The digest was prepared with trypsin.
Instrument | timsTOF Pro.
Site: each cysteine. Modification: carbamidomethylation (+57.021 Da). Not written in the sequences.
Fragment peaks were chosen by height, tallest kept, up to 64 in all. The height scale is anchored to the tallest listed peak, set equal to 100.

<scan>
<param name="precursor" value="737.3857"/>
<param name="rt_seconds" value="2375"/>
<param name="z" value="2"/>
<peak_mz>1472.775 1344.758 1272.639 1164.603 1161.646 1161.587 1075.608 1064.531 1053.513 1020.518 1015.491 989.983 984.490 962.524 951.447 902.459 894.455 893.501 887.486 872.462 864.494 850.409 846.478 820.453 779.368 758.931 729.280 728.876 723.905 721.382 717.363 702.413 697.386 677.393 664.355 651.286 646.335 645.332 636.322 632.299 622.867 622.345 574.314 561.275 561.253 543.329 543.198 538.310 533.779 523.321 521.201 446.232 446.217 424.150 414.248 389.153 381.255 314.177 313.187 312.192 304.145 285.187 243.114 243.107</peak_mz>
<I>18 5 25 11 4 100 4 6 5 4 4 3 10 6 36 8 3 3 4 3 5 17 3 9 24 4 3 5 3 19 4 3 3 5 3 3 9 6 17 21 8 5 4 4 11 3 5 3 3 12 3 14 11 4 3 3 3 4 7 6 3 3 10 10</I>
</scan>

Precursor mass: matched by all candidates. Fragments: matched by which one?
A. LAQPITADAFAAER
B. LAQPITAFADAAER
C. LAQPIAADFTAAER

B, peptide LAQPITAFADAAER. How many b and y ions match? 9 for A, 11 for B and 7 for C.

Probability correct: 99%
Ion assignments:
a3+	285.187
internal-PIT	312.192
b3+	313.187
y4+	446.232
b5+	523.321
y5+	561.253
y6+	632.299
y12-H2O++	636.322
y12++	645.332
b7-H2O+	677.393
precursor-NH3++	728.876
y7+	779.368
y8+	850.409
y9+	951.447
y10+	1064.531
y11+	1161.587
y12-NH3+	1272.639
Probably mixed in: NGAYDGDATTPALAAVFKPSDK (3+), giving b3+ 243.107, b5+ 521.201, y5+ 574.314, y6+ 721.382, y7+ 820.453, y9+ 962.524, y10+ 1075.608